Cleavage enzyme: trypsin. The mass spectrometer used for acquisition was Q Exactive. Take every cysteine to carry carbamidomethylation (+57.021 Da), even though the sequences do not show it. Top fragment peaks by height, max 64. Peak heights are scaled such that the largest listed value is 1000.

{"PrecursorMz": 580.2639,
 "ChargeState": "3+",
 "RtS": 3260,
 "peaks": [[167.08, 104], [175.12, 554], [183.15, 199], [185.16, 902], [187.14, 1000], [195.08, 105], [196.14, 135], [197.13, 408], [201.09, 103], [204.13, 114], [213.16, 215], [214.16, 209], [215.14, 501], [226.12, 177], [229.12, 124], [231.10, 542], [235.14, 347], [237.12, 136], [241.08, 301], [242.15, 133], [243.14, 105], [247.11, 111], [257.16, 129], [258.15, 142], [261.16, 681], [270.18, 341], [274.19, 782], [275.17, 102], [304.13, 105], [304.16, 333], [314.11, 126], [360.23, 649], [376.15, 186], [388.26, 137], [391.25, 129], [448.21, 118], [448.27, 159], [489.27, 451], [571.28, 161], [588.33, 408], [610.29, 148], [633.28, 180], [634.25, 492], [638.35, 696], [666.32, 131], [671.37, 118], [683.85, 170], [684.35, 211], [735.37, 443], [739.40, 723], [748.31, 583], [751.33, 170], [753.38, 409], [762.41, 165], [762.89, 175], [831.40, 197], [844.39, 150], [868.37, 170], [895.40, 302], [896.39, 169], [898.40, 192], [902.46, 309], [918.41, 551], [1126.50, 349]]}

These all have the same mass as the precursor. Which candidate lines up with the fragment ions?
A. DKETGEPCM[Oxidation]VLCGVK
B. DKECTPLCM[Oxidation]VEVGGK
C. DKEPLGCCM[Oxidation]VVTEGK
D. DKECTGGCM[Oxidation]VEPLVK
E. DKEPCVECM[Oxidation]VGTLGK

The answer is DKECTPLCM[Oxidation]VEVGGK, option B. Number of matched b and y ions: 1 for A, 10 for B, 1 for C, 1 for D and 1 for E.

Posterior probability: 0.99
Identified fragments:
261.16,y3
360.23,y4
634.25,b5
489.27,y5
735.37,y7
588.33,y6
895.40,y8
831.40,y8-CH4SO
376.15,M[Oxidation]VE internal
226.12,b2-H2O
844.39,b7
448.21,y8 2+
204.13,y2